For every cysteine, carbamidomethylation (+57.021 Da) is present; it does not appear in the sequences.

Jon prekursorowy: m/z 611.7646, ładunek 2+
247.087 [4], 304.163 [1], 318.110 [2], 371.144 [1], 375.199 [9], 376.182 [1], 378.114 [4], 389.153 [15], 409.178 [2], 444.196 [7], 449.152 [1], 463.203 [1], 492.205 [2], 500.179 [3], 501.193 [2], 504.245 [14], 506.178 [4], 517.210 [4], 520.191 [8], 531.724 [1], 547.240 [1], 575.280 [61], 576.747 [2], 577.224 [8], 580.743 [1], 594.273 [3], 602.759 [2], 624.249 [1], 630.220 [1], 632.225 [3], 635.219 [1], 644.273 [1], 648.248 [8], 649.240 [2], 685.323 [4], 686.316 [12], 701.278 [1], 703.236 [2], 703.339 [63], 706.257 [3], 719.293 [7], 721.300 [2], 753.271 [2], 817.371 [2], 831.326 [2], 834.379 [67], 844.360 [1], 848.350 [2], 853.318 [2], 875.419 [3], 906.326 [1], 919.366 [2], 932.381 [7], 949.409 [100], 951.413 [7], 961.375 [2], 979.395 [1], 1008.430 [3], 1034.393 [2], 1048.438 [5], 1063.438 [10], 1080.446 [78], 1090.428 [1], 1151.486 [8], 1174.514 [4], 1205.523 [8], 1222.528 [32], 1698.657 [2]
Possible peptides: {"AAMDMQAEAER": "firm"}
Modified residues: none; Elemental formula: C47H79N15O19S2; Calculated mass: 1221.5118 Da; Precursor mass error: +2.3 ppm; Intensity explained: 82%; Backbone bonds with an ion: 9 of 10; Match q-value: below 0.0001
Ions assigned:
| m/z | ion |
|---|---|
| 304.163 | y(2) |
| 375.199 | y(3) |
| 504.245 | y(4) |
| 575.280 | y(5) |
| 703.339 | y(6) |
| 834.379 | y(7) |
| 949.409 | y(8) |
| 1080.446 | y(9) |
| 1151.486 | y(10) |
| 389.153 | b(4) |
| 520.191 | b(5) |
| 648.248 | b(6) |
| 719.293 | b(7) |
| 919.366 | b(9) |
| 685.323 | y(6)-H2O |
| 686.316 | y(6)-NH3 |
| 409.178 | y(7)-NH3++ |
| 932.381 | y(8)-NH3 |
| 531.724 | y(9)-H2O++ |
| 371.144 | b(4)-H2O |
| 701.278 | b(7)-H2O |
| 602.759 | prec-H2O++ |
| 1222.528 | prec |
| 318.110 | internal AMD |
| 378.114 | internal MDM |
| 449.152 | internal AMDM |
| 506.178 | internal MDMQ |

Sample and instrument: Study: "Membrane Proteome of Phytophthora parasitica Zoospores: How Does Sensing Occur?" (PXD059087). Source species: Phytophthora nicotianae. Experimental condition: material: zoospore flagella membrane fraction; time: zoospore stage; medium: V8 liquid medium, then 2% water agar for 7 days, zoospores released in water; extract: membrane-enriched (Mem-PER), SDS-PAGE gel band in-gel tryptic digest. Peptides were generated by digestion with trypsin. Measurements were performed with timsTOF Pro as the instrument.